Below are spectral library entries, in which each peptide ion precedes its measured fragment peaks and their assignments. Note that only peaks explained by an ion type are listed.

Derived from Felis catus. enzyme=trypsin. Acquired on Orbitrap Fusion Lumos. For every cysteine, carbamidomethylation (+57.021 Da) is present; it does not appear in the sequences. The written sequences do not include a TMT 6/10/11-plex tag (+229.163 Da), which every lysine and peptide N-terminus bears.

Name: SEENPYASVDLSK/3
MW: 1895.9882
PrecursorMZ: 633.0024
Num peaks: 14
230.170 233 whole tag
376.275 234 y1
446.247 48 b2
463.307 316 y2
575.287 117 b3
576.391 175 y3
661.336 60 a4
671.324 46 b4-H2O
689.330 999 b4
691.418 360 y4
877.520 126 y6
948.557 103 y7
949.445 64 b6
1089.504 103 b8-H2O
Confidence in the match: almost certain

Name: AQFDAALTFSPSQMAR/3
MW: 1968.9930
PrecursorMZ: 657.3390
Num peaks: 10
120.081 999 Imm-F
175.119 174 y1
230.170 737 whole tag
689.341 353 y6
691.361 356 b4
762.398 525 b5
776.371 267 y7
833.438 699 b6
923.440 371 y8
1024.487 202 y9
Confidence in the match: almost certain

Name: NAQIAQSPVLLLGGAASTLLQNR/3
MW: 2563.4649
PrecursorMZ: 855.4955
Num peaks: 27
169.133 169 int PV-CO
175.118 81 y1
197.128 164 int PV
230.170 107 whole tag
284.160 122 int SPV
289.162 95 y2
310.213 133 int PVL
397.244 70 int SPVL
530.304 135 y4
543.309 282 b3
626.365 120 y5-NH3
628.401 61 a4
643.388 68 y5
656.393 407 b4
727.430 393 b5
744.437 125 y6
831.467 315 y7
902.504 328 y8
924.509 293 b7-H2O
942.520 825 b7
973.545 131 y9
1013.539 63 y10-NH3
1030.564 367 y10
1087.585 999 y11
1138.640 279 b9
1200.670 331 y12
1251.725 122 b10
Confidence in the match: almost certain